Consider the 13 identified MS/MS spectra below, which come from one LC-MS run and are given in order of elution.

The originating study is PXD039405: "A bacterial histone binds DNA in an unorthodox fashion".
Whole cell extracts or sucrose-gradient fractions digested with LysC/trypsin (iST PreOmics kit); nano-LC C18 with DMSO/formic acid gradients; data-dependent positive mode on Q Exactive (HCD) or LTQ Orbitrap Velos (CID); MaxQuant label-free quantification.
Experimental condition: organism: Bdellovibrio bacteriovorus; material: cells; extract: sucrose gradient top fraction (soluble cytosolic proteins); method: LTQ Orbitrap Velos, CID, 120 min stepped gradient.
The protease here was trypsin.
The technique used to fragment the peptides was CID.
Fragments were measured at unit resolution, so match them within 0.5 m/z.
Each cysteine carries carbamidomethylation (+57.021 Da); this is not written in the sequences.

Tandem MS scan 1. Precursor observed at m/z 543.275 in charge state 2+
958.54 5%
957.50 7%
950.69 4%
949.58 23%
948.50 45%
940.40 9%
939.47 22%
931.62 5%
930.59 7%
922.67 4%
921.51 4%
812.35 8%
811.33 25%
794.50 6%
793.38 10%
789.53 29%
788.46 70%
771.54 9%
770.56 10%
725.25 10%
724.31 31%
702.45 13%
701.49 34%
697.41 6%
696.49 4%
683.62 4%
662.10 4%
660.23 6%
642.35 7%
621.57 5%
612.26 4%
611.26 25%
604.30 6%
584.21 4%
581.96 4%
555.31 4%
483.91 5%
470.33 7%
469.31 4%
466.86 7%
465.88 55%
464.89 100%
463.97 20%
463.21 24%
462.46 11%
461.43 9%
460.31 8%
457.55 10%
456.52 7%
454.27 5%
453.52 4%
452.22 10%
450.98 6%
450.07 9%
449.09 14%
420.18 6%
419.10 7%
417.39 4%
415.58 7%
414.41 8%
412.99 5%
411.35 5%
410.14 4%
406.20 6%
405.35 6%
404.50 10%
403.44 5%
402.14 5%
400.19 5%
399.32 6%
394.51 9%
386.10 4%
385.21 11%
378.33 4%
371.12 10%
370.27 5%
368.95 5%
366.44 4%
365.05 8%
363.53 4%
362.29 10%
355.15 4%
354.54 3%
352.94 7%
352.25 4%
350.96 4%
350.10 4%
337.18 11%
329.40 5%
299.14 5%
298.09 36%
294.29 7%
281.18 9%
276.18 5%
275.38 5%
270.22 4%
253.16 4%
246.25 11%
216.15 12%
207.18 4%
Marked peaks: 362.29 y3; 604.30 y5; 701.49 y6; 788.46 y7; 948.50 y8; 298.09 b2; 385.21 b3; 611.26 b5; 724.31 b6; 811.33 b7; 939.47 b8; 793.38 b7-H2O; 921.51 b8-H2O; 612.26 b5 isotope; 702.45 y6 isotope; 725.25 b6 isotope; 789.53 y7 isotope; 794.50 b7-H2O isotope; 812.35 b7 isotope; 940.40 b8 isotope; 949.58 y8 isotope
Best match: HCSPEISKK
Estimated probability: 99%
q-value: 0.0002
Source protein: Methionine--tRNA ligase (metG, Q6MMA3)
Order not shown by the fragments: none

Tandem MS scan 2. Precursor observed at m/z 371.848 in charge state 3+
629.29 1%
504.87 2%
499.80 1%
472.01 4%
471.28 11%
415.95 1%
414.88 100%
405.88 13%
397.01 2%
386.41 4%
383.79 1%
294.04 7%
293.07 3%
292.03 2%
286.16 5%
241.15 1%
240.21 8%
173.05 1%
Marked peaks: 386.41 y7^2; 414.88 y8^2; 471.28 y9^2; 286.16 b3; 405.88 y8-H2O^2
Best match: DGIGTHTAADR
Estimated probability: 90%
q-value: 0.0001
Source protein: Leucine dehydrogenase (B9G79_08965, A0A1Z3N8C0)
Order not shown by the fragments: D1-G2, T5-R11

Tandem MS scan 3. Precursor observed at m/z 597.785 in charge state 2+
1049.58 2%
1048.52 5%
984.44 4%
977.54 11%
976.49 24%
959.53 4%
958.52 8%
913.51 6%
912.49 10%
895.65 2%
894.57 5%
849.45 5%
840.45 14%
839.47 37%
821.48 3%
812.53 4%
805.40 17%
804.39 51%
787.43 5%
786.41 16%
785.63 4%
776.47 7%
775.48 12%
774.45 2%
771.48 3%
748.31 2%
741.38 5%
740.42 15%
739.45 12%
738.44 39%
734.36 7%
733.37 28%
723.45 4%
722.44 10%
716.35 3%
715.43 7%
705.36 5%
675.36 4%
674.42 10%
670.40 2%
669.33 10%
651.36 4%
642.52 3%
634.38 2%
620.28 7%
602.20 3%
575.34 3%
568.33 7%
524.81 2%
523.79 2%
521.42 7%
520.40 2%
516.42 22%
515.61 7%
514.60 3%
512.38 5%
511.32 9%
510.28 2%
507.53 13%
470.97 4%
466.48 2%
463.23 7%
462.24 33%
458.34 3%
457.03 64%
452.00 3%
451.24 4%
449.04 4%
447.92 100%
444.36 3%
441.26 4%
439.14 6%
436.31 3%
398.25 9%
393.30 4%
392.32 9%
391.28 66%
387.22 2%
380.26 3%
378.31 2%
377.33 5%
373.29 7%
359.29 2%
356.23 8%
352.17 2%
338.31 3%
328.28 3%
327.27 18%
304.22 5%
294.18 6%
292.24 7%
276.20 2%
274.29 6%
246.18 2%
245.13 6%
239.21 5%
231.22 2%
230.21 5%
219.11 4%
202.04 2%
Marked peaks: 294.18 y2; 391.28 y3; 462.24 y4; 575.34 y5; 738.44 y6; 839.47 y7; 976.49 y8; 219.11 b2; 356.23 b3; 457.03 b4; 620.28 b5; 733.37 b6; 804.39 b7; 1048.52 b9; 276.20 y2-H2O; 821.48 y7-H2O; 958.52 y8-H2O; 439.14 b4-H2O; 602.20 b5-H2O; 715.43 b6-H2O; 786.41 b7-H2O; 392.32 y3 isotope; 463.23 y4 isotope; 716.35 b6-H2O isotope; 734.36 b6 isotope; 739.45 y6 isotope; 787.43 b7-H2O isotope; 805.40 b7 isotope; 840.45 y7 isotope; 977.54 y8 isotope; 1049.58 b9 isotope
Best match: AM(ox)HTYLAPM(ox)K
Estimated probability: 99%
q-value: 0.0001
Source protein: Uroporphyrinogen decarboxylase (B9G79_02225, A0A1Z3N4R5)
Order not shown by the fragments: A1-M2

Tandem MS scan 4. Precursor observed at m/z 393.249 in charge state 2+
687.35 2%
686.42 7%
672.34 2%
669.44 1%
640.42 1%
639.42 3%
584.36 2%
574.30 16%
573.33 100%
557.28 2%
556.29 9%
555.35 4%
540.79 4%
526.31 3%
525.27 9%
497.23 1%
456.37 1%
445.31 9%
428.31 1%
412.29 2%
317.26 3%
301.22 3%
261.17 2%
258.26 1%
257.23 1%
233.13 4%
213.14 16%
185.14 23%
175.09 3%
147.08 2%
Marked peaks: 147.08 y1; 317.26 y3; 445.31 y4; 573.33 y5; 686.42 y6; 213.14 b2; 526.31 b5; 639.42 b6; 555.35 y5-H2O; 556.29 y5-NH3; 185.14 a2; 557.28 y5-NH3 isotope; 574.30 y5 isotope; 640.42 b6 isotope; 687.35 y6 isotope
Best match: VIQQGLK
Estimated probability: 99%
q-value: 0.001
Source protein: D-arabinose 5-phosphate isomerase (B9G79_14465, A0A1Z3NB16)
Order not shown by the fragments: none

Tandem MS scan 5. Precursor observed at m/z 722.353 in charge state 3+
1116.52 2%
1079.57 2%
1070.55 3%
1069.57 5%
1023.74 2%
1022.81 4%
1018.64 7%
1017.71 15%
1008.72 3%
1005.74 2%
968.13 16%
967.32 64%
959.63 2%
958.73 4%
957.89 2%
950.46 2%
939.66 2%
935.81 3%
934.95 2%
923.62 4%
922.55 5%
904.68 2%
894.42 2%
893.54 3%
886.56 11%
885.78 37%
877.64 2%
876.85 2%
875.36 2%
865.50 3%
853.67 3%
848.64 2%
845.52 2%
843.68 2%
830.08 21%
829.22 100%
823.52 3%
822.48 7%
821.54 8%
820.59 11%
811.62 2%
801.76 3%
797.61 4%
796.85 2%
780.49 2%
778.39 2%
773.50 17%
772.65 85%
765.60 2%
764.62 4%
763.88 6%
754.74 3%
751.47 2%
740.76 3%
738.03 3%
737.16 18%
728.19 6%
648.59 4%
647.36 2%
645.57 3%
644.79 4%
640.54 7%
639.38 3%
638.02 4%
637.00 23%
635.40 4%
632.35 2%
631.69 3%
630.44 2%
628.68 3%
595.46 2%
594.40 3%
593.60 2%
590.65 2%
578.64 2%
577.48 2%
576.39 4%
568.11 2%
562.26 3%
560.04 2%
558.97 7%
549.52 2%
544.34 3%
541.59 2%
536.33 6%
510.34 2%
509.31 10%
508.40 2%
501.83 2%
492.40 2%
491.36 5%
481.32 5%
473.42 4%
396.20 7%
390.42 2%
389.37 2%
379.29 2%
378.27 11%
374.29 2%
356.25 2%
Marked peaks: 751.47 y7; 1116.52 y10; 637.00 y12^2; 737.16 y14^2; 772.65 y15^2; 829.22 y16^2; 885.78 y17^2; 967.32 y18^2; 1017.71 y19^2; 396.20 b3; 509.31 b4; 893.54 b8; 378.27 b3-H2O; 379.29 b3-H2O isotope; 510.34 b4 isotope; 894.42 b8 isotope
Best match: MTYIIAEAGVNHNGSLEM(ox)AK
Estimated probability: 99%
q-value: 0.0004
Source protein: Putative N-acetylneuraminic acid synthetase (neuB, Q6MMF1)
Order not shown by the fragments: E7-A8, G9-V10, N11-N13, G14-K20

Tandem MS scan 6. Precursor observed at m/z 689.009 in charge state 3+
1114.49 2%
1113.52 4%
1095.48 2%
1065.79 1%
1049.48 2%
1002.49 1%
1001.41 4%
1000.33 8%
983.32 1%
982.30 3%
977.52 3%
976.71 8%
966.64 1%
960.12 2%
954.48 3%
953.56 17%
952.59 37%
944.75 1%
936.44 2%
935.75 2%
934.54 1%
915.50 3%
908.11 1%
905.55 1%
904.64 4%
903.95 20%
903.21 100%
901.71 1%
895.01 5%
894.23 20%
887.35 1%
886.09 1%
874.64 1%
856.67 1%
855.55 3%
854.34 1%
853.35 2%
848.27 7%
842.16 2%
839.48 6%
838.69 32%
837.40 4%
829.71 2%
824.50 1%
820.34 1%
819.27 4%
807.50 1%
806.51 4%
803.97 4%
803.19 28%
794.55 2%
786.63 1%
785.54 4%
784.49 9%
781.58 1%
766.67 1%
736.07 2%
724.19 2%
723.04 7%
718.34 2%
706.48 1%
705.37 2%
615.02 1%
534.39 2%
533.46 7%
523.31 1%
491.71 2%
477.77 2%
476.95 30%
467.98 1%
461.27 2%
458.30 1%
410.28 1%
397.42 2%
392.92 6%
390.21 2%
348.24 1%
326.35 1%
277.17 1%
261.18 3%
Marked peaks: 784.49 y7; 392.92 y7^2; 855.55 y8; 952.59 y9; 476.95 y9^2; 533.46 y10^2; 723.04 y13^2; 803.19 y14^2; 838.69 y15^2; 903.21 y16^2; 976.71 y17^2; 261.18 b2; 390.21 b3; 461.27 b4; 837.40 b7; 1000.33 b8; 1113.52 b9; 819.27 b7-H2O; 982.30 b8-H2O; 894.23 y16-H2O^2 or b16-NH3^2; 785.54 y7 isotope; 820.34 b7-H2O isotope; 856.67 y8 isotope; 953.56 y9 isotope; 983.32 b8-H2O isotope; 1001.41 b8 isotope; 1114.49 b9 isotope
Best match: LM(ox)EACDTYIPAPVRAVDK
Estimated probability: 99%
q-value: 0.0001
Source protein: Elongation factor Tu (tuf, Q6MJ00)
Order not shown by the fragments: D6-T7, P12-K18

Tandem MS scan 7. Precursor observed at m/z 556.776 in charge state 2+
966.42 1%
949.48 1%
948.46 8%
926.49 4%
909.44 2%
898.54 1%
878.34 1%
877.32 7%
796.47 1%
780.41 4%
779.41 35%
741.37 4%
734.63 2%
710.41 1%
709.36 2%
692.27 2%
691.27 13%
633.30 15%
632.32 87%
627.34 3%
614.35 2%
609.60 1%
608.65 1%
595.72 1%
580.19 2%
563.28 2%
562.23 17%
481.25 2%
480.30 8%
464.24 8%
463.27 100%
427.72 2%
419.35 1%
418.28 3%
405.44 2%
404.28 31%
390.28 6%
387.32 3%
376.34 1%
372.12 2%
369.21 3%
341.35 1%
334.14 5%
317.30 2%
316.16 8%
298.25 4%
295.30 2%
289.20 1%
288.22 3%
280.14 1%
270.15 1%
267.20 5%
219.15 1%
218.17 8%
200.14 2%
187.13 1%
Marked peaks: 218.17 y2; 404.28 y3; 267.20 y4^2; 632.32 y5; 779.41 y6; 390.28 y6^2; 926.49 y7; 334.14 b3; 580.19 b5; 709.36 b6; 200.14 y2-H2O; 614.35 y5-H2O; 909.44 y7-NH3; 316.16 b3-H2O; 562.23 b5-H2O; 691.27 b6-H2O; 877.32 b7-H2O; 948.46 b8-H2O; 405.44 y3 isotope; 633.30 y5 isotope; 692.27 b6-H2O isotope; 710.41 b6 isotope; 780.41 y6 isotope; 878.34 b7-H2O isotope; 949.48 b8-H2O isotope
Best match: EGFFVEWAK
Estimated probability: 99%
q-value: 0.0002
Source protein: Guanylate kinase (gmk, P60549)
Order not shown by the fragments: E1-G2, A8-K9

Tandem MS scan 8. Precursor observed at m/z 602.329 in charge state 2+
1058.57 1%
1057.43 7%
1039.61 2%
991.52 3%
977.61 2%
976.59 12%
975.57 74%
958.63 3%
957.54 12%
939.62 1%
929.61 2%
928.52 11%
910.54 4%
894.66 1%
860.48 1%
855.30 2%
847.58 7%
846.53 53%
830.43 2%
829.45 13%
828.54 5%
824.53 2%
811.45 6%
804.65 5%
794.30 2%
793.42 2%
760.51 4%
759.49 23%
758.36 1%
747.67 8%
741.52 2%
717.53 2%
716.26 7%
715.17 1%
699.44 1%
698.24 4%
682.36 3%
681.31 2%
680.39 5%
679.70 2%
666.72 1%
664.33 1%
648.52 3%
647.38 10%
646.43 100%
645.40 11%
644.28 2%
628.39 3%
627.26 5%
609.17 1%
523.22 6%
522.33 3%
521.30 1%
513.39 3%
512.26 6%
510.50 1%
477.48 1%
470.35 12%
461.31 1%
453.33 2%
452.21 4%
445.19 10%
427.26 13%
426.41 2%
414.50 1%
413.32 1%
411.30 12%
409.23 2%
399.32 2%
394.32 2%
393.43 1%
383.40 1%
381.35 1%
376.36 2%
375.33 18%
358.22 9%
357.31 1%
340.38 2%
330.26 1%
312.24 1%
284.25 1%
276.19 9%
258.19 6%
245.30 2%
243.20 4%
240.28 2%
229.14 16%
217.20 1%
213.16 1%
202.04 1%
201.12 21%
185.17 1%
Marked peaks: 276.19 y2; 375.33 y3; 646.43 y6; 759.49 y7; 846.53 y8; 975.57 y9; 229.14 b2; 358.22 b3; 445.19 b4; 645.40 b6; 716.26 b7; 829.45 b8; 928.52 b9; 1057.43 b10; 258.19 y2-H2O; 470.35 y4-H2O; 828.54 y8-H2O; 957.54 y9-H2O; 427.26 b4-H2O; 627.26 b6-H2O; 811.45 b8-H2O; 910.54 b9-H2O; 201.12 a2; 376.36 y3 isotope; 647.38 y6 isotope; 760.51 y7 isotope; 830.43 b8 isotope; 847.58 y8 isotope; 929.61 b9 isotope; 976.59 y9 isotope; 1058.57 b10 isotope
Best match: DIESLSALVEK
Estimated probability: 99%
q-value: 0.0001
Source protein: Hpt domain-containing protein (B9G79_16815, A0A1Z3NCA6)
Order not shown by the fragments: D1-I2

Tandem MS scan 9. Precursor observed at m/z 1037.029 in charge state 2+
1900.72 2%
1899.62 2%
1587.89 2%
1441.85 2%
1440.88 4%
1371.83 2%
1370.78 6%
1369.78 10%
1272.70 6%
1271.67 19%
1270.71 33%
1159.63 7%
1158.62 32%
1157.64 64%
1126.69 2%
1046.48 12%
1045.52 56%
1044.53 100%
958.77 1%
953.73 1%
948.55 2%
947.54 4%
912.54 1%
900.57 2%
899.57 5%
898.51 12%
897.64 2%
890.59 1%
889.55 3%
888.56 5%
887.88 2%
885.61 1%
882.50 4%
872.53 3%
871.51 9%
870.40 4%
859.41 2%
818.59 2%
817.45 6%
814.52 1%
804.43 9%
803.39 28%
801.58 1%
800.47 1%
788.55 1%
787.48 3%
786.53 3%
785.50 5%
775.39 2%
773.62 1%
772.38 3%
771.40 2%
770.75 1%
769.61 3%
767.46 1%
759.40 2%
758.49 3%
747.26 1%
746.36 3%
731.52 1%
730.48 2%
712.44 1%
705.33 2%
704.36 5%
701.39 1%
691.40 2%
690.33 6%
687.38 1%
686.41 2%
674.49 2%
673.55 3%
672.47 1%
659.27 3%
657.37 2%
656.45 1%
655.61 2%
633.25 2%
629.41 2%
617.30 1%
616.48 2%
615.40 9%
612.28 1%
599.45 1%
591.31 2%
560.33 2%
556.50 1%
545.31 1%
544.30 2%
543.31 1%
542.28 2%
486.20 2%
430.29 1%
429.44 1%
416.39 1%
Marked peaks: 544.30 y5; 615.40 y6; 730.48 y7; 947.54 y9; 1044.53 y10; 1157.64 y11; 1270.71 y12; 1369.78 y13; 1440.88 y14; 633.25 b6; 704.36 b7; 803.39 b8; 1126.69 b11; 898.51 b9-H2O; 775.39 a8; 888.56 a9; 545.31 y5 isotope; 616.48 y6 isotope; 705.33 b7 isotope; 731.52 y7 isotope; 804.43 b8 isotope; 899.57 b9-H2O isotope; 948.55 y9 isotope; 1045.52 y10 isotope; 1158.62 y11 isotope; 1271.67 y12 isotope; 1370.78 y13 isotope; 1441.85 y14 isotope
Best match: LGGEEFAVILPGCDAQAAVR
Estimated probability: 99%
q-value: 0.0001
Source protein: diguanylate cyclase (B9G79_11600, A0A1Z3N9L6)
Order not shown by the fragments: L1-F6, G12-C13, Q16-R20

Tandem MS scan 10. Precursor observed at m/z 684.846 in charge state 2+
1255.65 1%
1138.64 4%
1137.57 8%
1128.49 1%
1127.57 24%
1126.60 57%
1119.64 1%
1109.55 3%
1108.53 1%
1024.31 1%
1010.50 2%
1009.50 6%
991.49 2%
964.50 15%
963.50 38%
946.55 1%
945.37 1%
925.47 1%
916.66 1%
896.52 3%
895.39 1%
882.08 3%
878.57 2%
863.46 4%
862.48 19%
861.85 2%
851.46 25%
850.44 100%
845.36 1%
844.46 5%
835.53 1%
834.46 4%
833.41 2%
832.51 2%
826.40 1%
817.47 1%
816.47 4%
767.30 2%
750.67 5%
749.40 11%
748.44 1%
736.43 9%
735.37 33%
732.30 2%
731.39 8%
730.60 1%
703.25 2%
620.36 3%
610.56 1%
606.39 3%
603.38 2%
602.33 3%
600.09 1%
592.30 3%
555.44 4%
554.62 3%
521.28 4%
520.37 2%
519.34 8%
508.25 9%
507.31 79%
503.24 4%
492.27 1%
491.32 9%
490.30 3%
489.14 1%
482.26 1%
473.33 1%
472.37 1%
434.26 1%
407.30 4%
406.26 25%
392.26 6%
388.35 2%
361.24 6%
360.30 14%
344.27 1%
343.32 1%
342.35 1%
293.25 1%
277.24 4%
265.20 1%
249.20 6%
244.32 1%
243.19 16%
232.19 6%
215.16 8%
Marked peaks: 232.19 y2; 360.30 y3; 507.31 y4; 620.36 y5; 735.37 y6; 850.44 y7; 963.50 y8; 1126.60 y9; 243.19 b2; 406.26 b3; 519.34 b4; 749.40 b6; 862.48 b7; 1009.50 b8; 1137.57 b9; 490.30 y4-NH3; 602.33 y5-H2O; 731.39 b6-H2O; 844.46 b7-H2O; 991.49 b8-H2O; 491.32 a4; 606.39 a5; 834.46 a7; 407.30 b3 isotope; 508.25 y4 isotope; 520.37 b4 isotope; 732.30 b6-H2O isotope; 736.43 y6 isotope; 845.36 b7-H2O isotope; 851.46 y7 isotope; 863.46 b7 isotope; 964.50 y8 isotope; 1010.50 b8 isotope; 1127.57 y9 isotope; 1138.64 b9 isotope
Best match: LEYLDDIFQGR
Estimated probability: 99%
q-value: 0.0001
Order not shown by the fragments: L1-E2, G10-R11

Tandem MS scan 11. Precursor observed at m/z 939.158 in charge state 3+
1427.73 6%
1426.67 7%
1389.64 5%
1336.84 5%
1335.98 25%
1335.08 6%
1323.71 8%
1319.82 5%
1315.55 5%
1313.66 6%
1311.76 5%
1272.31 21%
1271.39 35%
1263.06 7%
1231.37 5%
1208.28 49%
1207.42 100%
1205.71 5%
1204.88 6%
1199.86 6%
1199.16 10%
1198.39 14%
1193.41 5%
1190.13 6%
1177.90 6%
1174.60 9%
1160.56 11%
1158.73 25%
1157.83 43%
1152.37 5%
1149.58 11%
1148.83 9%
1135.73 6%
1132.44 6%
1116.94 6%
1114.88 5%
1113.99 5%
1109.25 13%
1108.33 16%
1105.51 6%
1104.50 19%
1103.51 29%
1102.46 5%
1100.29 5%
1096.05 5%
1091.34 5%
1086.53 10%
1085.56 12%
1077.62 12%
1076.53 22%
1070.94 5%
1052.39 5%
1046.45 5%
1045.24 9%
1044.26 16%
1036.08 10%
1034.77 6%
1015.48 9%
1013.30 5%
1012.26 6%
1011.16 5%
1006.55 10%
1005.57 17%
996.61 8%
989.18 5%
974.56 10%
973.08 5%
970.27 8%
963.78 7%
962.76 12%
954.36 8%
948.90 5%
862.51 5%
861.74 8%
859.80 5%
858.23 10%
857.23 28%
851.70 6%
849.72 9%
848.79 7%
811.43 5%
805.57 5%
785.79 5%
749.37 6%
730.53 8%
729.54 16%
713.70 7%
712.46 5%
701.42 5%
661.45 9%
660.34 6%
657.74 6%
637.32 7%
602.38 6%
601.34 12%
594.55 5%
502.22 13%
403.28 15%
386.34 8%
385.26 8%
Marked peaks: 403.28 y3; 502.22 y4; 601.34 y5; 729.54 y6; 1005.57 y8; 1076.53 y9; 1389.64 y12; 857.23 y15^2; 1149.58 y20^2; 1103.51 b10; 1313.66 b12; 1426.67 b13; 749.37 b14^2; 962.76 b18^2; 1044.26 b19^2; 1108.33 b20^2; 1157.83 b21^2; 1207.42 b22^2; 1271.39 b23^2; 637.32 b6-H2O; 1085.56 b10-H2O; 602.38 y5 isotope; 730.53 y6 isotope; 1006.55 y8 isotope; 1077.62 y9 isotope; 1086.53 b10-H2O isotope; 1104.50 b10 isotope; 1427.73 b13 isotope
Best match: EMGSLHDYGIPLIANQALYQVVQQK
Estimated probability: 99%
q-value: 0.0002
Order not shown by the fragments: E1-L5, H6-I10, P11-L12, N15-Q16, Q24-K25

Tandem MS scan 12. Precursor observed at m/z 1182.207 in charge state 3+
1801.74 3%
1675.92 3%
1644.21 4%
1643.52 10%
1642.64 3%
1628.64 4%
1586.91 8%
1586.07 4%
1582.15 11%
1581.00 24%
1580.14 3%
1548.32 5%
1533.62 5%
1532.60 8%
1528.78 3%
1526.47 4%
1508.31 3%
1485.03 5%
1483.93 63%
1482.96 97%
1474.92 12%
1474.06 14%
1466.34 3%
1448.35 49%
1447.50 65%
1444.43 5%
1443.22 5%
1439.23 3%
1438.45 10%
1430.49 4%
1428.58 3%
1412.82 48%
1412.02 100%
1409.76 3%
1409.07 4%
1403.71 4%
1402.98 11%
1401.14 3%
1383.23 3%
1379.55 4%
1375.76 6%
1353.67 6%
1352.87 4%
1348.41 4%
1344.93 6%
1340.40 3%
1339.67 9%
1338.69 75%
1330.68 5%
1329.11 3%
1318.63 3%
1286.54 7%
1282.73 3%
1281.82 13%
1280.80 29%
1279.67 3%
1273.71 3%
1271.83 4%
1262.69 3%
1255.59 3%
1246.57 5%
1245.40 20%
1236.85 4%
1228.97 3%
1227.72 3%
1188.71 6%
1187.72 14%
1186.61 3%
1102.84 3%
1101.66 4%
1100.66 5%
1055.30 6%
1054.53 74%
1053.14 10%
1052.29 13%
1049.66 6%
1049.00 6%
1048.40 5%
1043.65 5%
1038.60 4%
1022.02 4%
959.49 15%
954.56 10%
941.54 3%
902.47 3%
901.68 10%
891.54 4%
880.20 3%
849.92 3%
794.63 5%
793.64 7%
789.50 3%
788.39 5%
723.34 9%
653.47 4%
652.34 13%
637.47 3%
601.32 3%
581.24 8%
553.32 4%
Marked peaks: 891.54 y7; 1286.54 y10; 1801.74 y15; 901.68 y15^2; 1052.29 y17^2; 1187.72 y20^2; 1280.80 y22^2; 1412.02 y24^2; 1447.50 y25^2; 1482.96 y26^2; 1532.60 y27^2; 1581.00 y28^2; 1054.53 y28^3; 581.24 b6; 652.34 b7; 723.34 b8; 1628.64 b16; 1528.78 b28^2; 1245.40 y21^2 or b24-H2O^2; 1402.98 y24-H2O^2 or y24-NH3^2; 1474.06 y26-H2O^2 or y26-NH3^2; 653.47 b7 isotope
Best match: (pyro)-QDSAPVAAFDADGTLWDTDLGETFFHHQIDNK
Estimated probability: 99%
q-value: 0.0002
Source protein: Haloacid dehalogenase (B9G79_17295, A0A1Z3NCN5)
Order not shown by the fragments: Q1-A4, F9-D10, A11-D12, G13-L15, T18-E22, T23-F25, H26-Q28, I29-K32

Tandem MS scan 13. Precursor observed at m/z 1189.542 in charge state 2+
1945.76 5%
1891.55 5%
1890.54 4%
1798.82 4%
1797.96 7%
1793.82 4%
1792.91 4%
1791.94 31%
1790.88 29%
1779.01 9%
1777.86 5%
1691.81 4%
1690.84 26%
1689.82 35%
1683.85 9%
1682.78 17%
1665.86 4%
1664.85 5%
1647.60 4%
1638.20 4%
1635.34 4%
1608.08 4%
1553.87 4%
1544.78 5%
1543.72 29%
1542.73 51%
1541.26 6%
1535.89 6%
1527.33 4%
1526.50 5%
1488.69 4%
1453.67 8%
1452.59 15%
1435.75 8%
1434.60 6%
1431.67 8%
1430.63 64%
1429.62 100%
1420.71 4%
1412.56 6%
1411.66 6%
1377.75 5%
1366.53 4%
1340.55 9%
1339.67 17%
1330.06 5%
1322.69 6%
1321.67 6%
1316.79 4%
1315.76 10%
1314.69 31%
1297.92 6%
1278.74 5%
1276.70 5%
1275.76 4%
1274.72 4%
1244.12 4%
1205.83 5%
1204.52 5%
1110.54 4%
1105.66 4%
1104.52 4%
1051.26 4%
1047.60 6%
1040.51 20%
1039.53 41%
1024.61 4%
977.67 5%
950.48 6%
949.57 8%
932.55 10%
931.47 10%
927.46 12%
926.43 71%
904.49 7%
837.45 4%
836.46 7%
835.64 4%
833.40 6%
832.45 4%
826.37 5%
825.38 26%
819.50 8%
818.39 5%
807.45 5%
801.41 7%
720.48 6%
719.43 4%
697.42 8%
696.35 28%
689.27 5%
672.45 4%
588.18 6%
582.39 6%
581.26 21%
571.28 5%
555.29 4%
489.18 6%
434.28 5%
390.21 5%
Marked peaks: 434.28 y3; 581.26 y4; 696.35 y5; 825.38 y6; 926.43 y7; 1039.53 y8; 1314.69 y10; 1429.62 y11; 1542.73 y12; 1689.82 y13; 1790.88 y14; 489.18 b4; 588.18 b5; 689.27 b6; 836.46 b7; 949.57 b8; 1339.67 b11; 1452.59 b12; 1553.87 b13; 1682.78 b14; 1797.96 b15; 807.45 y6-H2O; 1411.66 y11-H2O; 571.28 b5-NH3; 818.39 b7-H2O; 819.50 b7-NH3; 931.47 b8-H2O; 932.55 b8-NH3; 1321.67 b11-H2O; 1434.60 b12-H2O; 1435.75 b12-NH3; 1535.89 b13-H2O; 1664.85 b14-H2O; 582.39 y4 isotope; 697.42 y5 isotope; 826.37 y6 isotope; 837.45 b7 isotope; 927.46 y7 isotope; 1040.51 y8 isotope; 1315.76 y10 isotope; 1340.55 b11 isotope; 1430.63 y11 isotope; 1453.67 b12 isotope; 1543.72 y12 isotope; 1683.85 b14 isotope; 1690.84 y13 isotope; 1791.94 y14 isotope; 1798.82 b15 isotope
Best match: VCNDVTFIDQFLTEDFCVR
Estimated probability: 99%
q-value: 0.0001
Order not shown by the fragments: V1-D4, Q10-F11, C17-R19